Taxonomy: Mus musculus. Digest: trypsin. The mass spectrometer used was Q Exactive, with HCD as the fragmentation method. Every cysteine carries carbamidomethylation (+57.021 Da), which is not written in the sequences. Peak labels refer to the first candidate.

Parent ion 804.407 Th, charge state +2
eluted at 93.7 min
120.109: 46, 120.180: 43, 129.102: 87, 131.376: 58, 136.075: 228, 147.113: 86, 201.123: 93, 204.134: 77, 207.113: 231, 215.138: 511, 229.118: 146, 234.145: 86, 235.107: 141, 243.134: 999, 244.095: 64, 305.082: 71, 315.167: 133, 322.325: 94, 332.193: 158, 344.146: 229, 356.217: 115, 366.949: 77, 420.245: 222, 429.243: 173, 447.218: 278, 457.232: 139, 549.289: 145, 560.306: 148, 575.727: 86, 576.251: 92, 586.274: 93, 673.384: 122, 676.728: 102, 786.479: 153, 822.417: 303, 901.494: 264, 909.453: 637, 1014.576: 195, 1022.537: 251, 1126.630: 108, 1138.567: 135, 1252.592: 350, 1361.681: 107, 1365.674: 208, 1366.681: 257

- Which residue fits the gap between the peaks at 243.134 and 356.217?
  The difference is 113.083, which corresponds to leucine or isoleucine (L/I), residue mass 113.084.

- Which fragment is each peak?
    129.102 y1-H2O
  147.113 y1
  201.123 int LS
  215.138 a2
  229.118 int ID
  234.145 y2
  243.134 b2
  344.146 int IDD
  356.217 b3
  420.245 y4
  457.232 int IDDL
  549.289 y5
  586.274 b5
  822.417 y8
  909.453 y9
  1022.537 y10
  1252.592 y12
  1365.674 y13
  1366.681 y13 isotope

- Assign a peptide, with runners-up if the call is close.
  #1 LEIDDLSSSVESVSK, 0.99

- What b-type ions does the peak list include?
  b2, b3 and b5.

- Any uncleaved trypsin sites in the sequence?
  It has none.

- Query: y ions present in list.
  y1, y2, y4, y5, y8, y9, y10, y12 and y13.

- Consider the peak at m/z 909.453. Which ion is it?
  Peak at m/z 909.453, assigned y9: the last 9 residues (SSSVESVSK), charge 1+.